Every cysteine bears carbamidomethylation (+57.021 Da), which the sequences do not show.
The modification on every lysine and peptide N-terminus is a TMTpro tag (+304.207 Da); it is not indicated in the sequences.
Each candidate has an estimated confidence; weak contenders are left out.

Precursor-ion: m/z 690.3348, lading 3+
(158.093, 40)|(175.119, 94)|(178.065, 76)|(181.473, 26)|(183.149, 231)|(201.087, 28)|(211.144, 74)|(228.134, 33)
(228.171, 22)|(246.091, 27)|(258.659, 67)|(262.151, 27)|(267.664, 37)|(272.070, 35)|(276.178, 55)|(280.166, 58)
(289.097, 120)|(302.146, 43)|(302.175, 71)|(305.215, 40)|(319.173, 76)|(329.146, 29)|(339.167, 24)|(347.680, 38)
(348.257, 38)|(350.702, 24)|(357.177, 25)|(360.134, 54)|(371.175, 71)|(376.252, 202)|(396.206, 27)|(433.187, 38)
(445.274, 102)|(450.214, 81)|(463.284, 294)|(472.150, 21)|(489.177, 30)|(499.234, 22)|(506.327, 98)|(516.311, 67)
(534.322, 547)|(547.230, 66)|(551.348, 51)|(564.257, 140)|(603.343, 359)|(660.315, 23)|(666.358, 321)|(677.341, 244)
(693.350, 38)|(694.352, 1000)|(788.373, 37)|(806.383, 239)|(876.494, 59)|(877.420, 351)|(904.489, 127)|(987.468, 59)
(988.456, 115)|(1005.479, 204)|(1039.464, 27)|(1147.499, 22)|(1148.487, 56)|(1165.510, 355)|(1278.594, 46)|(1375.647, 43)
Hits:
#1 ASACPLCQAELNMGSR (confidence 0.99)
PTMs: only the fixed ones
Mass error: +0.1 ppm
Cleavages seen: 15 of 15
From protein: Protein bassoon (Bsn, O88737)
Residues: 461-476
Measured neutral mass: 2067.983 Da
Order taken from the database: none
Annotation:
y1 +R: 175.119
y2 +S: 262.151
y3 +G: 319.173
y4 +M: 450.214
y5 +N: 564.257
y6 +L: 677.341
y7 +E: 806.383
y8 +A: 877.420
y9 +Q: 1005.479
y10 +C: 1165.510
y11 +L: 1278.594
y12 +P: 1375.647
b1 +A: 376.252
b2 +S: 463.284
b3 +A: 534.322
b4 +C: 694.352
b6 +PL: 904.489
y1-NH3: 158.093
y3-NH3: 302.146
y4-NH3: 433.187
y5-NH3: 547.230
y6-NH3: 660.315
y7-H2O: 788.373
y9-H2O: 987.468
y9-NH3: 988.456
y10-H2O: 1147.499
y10-NH3: 1148.487
b2-H2O: 445.274
b3-H2O: 516.311
a1: 348.257
a3: 506.327
a4: 666.358
a6: 876.494
PL-CO internal: 183.149
AE internal: 201.087
PL internal: 211.144
LN internal: 228.134
NM internal: 246.091
CQ internal: 289.097
QAE internal: 329.146
ELN-H2O internal: 339.167
ELN internal: 357.177
CQA internal: 360.134
CPL internal: 371.175
CQAE internal: 489.177
PLCQ internal: 499.234
cleaved tag: 305.215

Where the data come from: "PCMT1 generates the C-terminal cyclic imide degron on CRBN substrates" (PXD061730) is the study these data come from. The study covers Homo sapiens and Mus musculus. Experimental condition: run type: fraction series; material: hippocampus; tmt channels: wild type and Crbn knockout mice (4 each); fraction: 7. Digestion was done with trypsin. Precursors were fragmented using HCD; instrument: Orbitrap Eclipse.